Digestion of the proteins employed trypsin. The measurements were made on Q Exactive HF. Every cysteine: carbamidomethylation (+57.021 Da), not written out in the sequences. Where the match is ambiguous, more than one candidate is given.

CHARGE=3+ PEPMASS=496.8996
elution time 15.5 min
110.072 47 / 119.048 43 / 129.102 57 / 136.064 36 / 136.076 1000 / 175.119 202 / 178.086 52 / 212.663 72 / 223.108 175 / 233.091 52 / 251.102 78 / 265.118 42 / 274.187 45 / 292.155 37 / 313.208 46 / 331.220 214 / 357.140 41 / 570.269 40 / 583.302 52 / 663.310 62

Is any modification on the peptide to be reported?
The answer is no.

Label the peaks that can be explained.
110.072 = imm H, 136.076 = imm Y, 175.119 = y1, 223.108 = a2, 233.091 = b2-18, 251.102 = b2, 292.155 = y4^2, 313.208 = y2-18, 331.220 = y2, 357.140 = internal-SGPD, 570.269 = y10^2, 583.302 = y4, 663.310 = y12^2

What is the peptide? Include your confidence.
YSVEASGPDHDRR
Confidence in the match: confident, 99%